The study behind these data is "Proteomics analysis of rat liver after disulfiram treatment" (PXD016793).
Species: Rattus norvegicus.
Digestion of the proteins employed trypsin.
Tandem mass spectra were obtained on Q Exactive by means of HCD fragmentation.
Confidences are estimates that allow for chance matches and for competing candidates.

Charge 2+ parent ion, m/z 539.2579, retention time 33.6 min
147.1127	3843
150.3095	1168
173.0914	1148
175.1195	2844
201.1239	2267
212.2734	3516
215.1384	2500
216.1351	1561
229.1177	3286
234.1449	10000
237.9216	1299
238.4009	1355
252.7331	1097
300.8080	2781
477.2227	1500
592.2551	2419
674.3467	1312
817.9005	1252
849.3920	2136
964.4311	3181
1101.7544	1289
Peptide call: IDEKDQDSK (prob. 99%)
Calculated monoisotopic mass: 1076.4986 Da | Precursor error: +2.5 ppm | Explained intensity: 58% | Backbone bonds with an ion: 6 of 8 | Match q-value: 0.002 | Protein's organism: Rattus norvegicus | Neutral mass: 1076.501 Da
Assigned peaks:
y2 234.14
y1 147.11
b2 229.12
y8 964.43
y5 592.26
a2 201.12
y7 849.39
y2-H2O 216.14
y4 477.22